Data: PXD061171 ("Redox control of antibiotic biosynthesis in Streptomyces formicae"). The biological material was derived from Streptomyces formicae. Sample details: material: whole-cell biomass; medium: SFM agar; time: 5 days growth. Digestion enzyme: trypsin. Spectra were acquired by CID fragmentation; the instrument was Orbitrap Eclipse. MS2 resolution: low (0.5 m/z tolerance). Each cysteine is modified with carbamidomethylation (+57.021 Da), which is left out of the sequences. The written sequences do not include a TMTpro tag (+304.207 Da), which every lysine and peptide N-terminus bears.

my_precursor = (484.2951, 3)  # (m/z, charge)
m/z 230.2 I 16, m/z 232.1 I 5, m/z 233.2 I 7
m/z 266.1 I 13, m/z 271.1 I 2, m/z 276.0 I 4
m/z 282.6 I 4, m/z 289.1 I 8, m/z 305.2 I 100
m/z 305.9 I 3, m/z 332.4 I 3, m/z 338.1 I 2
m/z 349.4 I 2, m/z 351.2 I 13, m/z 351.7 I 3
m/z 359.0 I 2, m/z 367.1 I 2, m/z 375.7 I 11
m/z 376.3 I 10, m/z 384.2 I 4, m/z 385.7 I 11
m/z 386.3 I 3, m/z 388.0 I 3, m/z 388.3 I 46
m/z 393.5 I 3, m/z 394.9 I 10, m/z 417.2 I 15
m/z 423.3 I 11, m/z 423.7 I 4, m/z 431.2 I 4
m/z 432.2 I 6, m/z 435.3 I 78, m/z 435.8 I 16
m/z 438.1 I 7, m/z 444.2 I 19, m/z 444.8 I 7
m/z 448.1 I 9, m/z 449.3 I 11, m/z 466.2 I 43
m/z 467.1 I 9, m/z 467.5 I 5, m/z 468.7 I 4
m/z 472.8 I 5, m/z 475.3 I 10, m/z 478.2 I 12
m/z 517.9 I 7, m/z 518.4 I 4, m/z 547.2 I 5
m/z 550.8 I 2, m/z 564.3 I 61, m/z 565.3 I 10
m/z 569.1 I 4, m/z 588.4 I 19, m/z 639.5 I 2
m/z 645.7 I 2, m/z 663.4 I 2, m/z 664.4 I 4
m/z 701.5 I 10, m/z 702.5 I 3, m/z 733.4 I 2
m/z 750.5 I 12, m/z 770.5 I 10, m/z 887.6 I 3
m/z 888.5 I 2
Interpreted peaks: 271.1 [y2-18], 289.1 [y2], 332.4 [y5(2+)], 351.2 [b4(2+)], 375.7 [y6(2+)], 385.7 [b5-18(2+)], 394.9 [b5(2+)], 417.2 [y3], 423.3 [y7-18(2+)], 432.2 [y7(2+)], 435.3 [b6-18(2+)], 444.2 [b6(2+)], 475.3 [b2], 478.2 [precursor-18(3+)], 517.9 [b7(2+)], 547.2 [y4-17], 564.3 [y4], 565.3 [y4 13C], 588.4 [b3], 663.4 [y5], 701.5 [b4], 702.5 [b4 13C], 750.5 [y6], 770.5 [b5-18], 887.6 [b6]
Assignment: GLLLSVFQNR
Confidence: confident
Chemical formula: C60[13C]7H112N16[15N]2O17
Backbone bonds with an ion: 7 of 9
Protein: Myo-inositol 2-dehydrogenase (KY5_3005, A0A291Q973)
Species: Streptomyces formicae
Neutral mass: 1449.863 Da